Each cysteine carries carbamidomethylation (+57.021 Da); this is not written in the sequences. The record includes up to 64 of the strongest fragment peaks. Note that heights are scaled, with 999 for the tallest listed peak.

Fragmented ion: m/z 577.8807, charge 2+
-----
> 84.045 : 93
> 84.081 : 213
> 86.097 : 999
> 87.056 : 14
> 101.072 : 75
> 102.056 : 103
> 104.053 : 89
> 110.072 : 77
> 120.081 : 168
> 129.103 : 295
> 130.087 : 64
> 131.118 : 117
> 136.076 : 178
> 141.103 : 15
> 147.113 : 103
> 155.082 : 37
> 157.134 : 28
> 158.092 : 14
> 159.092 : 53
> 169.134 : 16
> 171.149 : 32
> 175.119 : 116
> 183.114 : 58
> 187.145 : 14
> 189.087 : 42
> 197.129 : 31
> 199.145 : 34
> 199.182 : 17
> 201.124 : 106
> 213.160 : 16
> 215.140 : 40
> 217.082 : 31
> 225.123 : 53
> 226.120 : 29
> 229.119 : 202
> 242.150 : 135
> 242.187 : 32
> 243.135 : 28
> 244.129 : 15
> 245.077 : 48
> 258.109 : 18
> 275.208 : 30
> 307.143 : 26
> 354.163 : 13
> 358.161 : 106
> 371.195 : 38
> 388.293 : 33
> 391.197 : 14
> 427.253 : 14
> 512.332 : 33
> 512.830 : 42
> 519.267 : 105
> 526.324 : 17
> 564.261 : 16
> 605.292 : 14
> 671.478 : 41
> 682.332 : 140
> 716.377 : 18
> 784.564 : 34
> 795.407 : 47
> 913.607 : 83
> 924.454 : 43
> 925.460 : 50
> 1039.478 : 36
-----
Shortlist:
* LQELALVLKK (99%)
Molecular formula: C54H99N13O14
Theoretical neutral mass: 1153.7434 Da
Error: +2.9 ppm
Share of listed intensity explained: 52%
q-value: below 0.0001
Protein: Transmembrane protein 120A (Tmem120a, Q8C1E7)
Precursor neutral mass: 1153.747 Da
Fragment annotation: E-H2O immonium = 84.045, K-NH3 immonium = 84.081, L/I immonium = 86.097, Q immonium = 101.072, E immonium = 102.056, y1-H2O = 129.103, y1-NH3 = 130.087, y1 = 147.113, b2-NH3 = 225.123, b2 = 242.150, y2 = 275.208, b3-NH3 = 354.163, b3 = 371.195, y3 = 388.293, int(ELAL) = 427.253, y9-H2O++ = 512.332, y9-NH3++ = 512.830, y6 = 671.478, y7 = 784.564, y8 = 913.607

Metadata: Organism: Mus musculus. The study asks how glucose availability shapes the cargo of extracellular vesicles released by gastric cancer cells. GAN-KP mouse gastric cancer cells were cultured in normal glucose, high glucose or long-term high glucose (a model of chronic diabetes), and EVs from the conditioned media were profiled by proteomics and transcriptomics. The sample: strain: GAN-KP gastric cancer cells; material: extracellular vesicles from conditioned medium. The sample was digested using trypsin. Source instrument: Q Exactive.